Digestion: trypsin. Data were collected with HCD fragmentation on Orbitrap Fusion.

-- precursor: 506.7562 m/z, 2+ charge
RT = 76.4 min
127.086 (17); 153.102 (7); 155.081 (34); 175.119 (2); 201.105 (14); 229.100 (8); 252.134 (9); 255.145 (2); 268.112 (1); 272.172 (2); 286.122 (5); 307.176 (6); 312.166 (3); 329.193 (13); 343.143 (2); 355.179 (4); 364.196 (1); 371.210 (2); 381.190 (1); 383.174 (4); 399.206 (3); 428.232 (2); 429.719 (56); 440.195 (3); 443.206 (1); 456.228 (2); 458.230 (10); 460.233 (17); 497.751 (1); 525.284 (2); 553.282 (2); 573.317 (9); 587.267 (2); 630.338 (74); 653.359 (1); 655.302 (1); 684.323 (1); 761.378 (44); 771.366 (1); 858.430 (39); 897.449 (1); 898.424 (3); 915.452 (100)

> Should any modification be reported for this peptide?
No modifications to list.

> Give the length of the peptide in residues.
Its length is 10 residues.

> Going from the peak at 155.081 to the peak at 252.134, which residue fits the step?
The interval measures 97.053 and matches proline (P), residue mass 97.053.

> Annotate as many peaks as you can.
  175.119 y1 +R
  272.172 y2 +P
  329.193 y3 +G
  460.233 y4 +M
  573.317 y5 +L
  630.338 y6 +G
  761.378 y7 +M
  381.190 y7^2
  858.430 y8 +P
  429.719 y8^2
  915.452 y9 +G
  458.230 y9^2
  155.081 b2 +PG
  252.134 b3 +P
  383.174 b4 +M
  440.195 b5 +G
  553.282 b6 +L
  684.323 b7 +M
  255.145 y2-NH3
  312.166 y3-NH3
  443.206 y4-NH3
  898.424 y9-NH3
  127.086 a2
  355.179 a4
  525.284 a6
  497.751 precursor-H2O^2
  201.105 int(PM-CO)
  229.100 int(PM)
  286.122 int(GPM)
  343.143 int(GPMG)
  399.206 int(PMGL)
  587.267 int(PMGLMG)

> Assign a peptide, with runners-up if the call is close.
{"PGPMGLMGPR": "high, 99%"}

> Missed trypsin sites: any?
No, none.